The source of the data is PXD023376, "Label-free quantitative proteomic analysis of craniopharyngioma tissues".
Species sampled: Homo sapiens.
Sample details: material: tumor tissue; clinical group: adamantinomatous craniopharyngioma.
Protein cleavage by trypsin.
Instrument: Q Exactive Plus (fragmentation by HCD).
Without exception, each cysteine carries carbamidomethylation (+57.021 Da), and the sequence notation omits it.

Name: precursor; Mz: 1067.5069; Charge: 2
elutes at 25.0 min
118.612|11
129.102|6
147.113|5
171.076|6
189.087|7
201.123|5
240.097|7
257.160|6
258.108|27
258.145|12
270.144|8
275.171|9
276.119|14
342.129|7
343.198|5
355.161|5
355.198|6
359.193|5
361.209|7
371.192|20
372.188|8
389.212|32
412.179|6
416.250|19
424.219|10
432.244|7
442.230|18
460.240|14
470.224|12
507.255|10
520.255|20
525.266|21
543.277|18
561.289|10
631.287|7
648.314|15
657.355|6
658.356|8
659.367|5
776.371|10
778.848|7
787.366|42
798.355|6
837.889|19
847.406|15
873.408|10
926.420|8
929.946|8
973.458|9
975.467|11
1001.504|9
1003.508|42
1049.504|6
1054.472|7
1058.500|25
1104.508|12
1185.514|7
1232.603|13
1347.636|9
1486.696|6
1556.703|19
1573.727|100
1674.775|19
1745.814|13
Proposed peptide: TSSLATPEDKEQAQQMNQK
Est. probability: 99%
Mods: none; Monoisotopic mass: 2133.0008 Da; Explained intensity: 75%; Bonds covered: 15 of 18; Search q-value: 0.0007; Source protein: Prolactin (PRL, P01236); Taxon: Homo sapiens; Observed mass: 2132.999 Da; Residues whose order the peaks leave open: T1-S2, L4-A5, P7-E8
Marked peaks:
129.102 → y1-H2O+
147.113 → y1+
171.076 → b2-H2O+
189.087 → b2+
201.123 → internal SL
257.160 → y2-H2O+
258.108 → b3-H2O+
258.145 → y2-NH3+
270.144 → internal ATP
275.171 → y2+
276.119 → b3+
342.129 → internal PED
359.193 → internal SSLA
371.192 → b4-H2O+
372.188 → y3-NH3+
389.212 → y3+
432.244 → a5+
442.230 → b5-H2O+
460.240 → b5+
470.224 → internal PEDK
520.255 → y4+
543.277 → b6-H2O+
561.289 → b6+
631.287 → y5-NH3+
648.314 → y5+
776.371 → y6+
778.848 → y13-NH3++
787.366 → y13++
837.889 → y14++
847.406 → y7+
873.408 → b16++
929.946 → y16++
973.458 → y17++
975.467 → y8+
1058.500 → p-H2O++
1104.508 → y9+
1232.603 → y10+
1347.636 → y11+
1486.696 → b14+
1556.703 → y13-NH3+
1573.727 → y13+
1674.775 → y14+
1745.814 → b16+